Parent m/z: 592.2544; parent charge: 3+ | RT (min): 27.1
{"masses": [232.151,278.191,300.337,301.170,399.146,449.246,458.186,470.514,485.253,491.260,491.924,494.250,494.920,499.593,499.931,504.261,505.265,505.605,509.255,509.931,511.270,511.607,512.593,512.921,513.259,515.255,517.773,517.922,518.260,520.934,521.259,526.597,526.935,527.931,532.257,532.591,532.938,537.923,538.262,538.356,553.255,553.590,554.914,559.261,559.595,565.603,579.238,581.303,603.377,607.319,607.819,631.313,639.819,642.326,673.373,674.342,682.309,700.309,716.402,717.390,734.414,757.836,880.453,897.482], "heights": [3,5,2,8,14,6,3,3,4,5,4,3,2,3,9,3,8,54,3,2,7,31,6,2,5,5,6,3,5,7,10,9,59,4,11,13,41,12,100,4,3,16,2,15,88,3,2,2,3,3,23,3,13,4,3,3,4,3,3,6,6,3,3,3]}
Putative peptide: S(+79.97)R(+6.02)S(+79.97)PM(+15.99)HYMYR(+6.02)PR(+6.02)
Posterior probability: 0.95
Lower-ranked matches: none
Chemical formula: C50[13C]18H107N23O24P2S2
Cleavages seen: 6 of 11
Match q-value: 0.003
Source protein: Zinc finger protein 638 (ZNF638, Q14966)
Position in protein: 508-519
Organism: Homo sapiens
Peak annotations:
ion	m/z
y2	278.191
y4	603.377
y5	734.414
y6	897.482
y6++	449.246
y7++	517.773
y9++	639.819
y5-NH3	717.390
y6-NH3	880.453
y7-NH3++	509.255
y9-CH4SO++	607.819
b2-H3PO4	232.151
b3-H3PO4	399.146
precursor-H3PO4+++	559.595

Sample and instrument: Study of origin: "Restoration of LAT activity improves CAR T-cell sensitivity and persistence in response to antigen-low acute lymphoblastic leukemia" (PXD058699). The sample originates from Homo sapiens. Sample conditions: strain: Jurkat (CD22BBz CAR clone) co-incubated with NALM6; material: cells; time: 15 min co-incubation; extract: phosphopeptides (TiO2 and Fe-NTA enrichment); fraction: high pH fraction 6. Digestion of the proteins employed trypsin. Recorded with HCD fragmentation (instrument: Q Exactive HF-X).